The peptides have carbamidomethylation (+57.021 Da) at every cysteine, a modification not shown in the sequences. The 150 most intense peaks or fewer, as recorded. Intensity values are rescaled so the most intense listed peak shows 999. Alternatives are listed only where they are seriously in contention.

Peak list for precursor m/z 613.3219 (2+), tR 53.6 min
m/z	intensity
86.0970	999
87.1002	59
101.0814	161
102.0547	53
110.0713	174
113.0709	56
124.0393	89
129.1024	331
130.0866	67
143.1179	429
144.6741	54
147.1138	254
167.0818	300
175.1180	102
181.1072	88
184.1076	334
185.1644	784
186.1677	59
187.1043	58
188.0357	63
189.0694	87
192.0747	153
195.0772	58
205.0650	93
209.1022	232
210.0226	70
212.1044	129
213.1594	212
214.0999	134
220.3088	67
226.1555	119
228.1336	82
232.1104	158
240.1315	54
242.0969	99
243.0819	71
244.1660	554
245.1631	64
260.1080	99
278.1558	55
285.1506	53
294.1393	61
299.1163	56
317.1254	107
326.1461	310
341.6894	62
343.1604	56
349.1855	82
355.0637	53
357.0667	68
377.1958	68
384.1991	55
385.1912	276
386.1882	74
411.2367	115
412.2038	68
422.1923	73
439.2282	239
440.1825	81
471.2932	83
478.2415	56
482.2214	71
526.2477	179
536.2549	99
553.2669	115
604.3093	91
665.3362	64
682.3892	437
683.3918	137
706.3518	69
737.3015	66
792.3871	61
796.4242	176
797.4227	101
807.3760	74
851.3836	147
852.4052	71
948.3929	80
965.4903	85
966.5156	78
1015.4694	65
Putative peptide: QMGINPNNLPK (almost certain, 99%)
PTMs: none
Error: +0.6 ppm
Source protein: Signal recognition particle protein (ffh, A0A0H2UQC2)
Taxon: Streptococcus pneumoniae
Residues the ladder does not order: Q1-M2, P6-N7, N8-L9
What each peak is: 86.0970 immonium L/I, 87.1002 immonium L/I iso1, 129.1024 y1-18, 130.0866 y1-17, 147.1138 y1, 226.1555 y2-18, 232.1104 a2, 242.0969 b2-18, 243.0819 b2-17, 244.1660 y2, 260.1080 b2, 299.1163 b3-18, 317.1254 b3, 326.1461 int. NPN, 412.2038 b4-18, 439.2282 int. INPN, 471.2932 y4, 526.2477 b5-18, 604.3093 prec-18^2, 682.3892 y6, 683.3918 y6 iso1, 796.4242 y7, 797.4227 y7 iso1, 851.3836 b8-18

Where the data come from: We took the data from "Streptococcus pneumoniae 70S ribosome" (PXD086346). Sample species: Streptococcus pneumoniae TIGR4. The study checks for ribosomal protein bL27 and its N-terminal processing in purified 70S ribosomes of Streptococcus pneumoniae. Ribosomes from wild-type TIGR4 are compared with those from a TIGR4 mutant lacking the Prp protease, one run each. Sample conditions: strain: TIGR4; material: purified 70S ribosome; extract: in-gel trypsin digest, three gel slices. The enzyme used for digestion was trypsin. These spectra were measured on Q Exactive HF.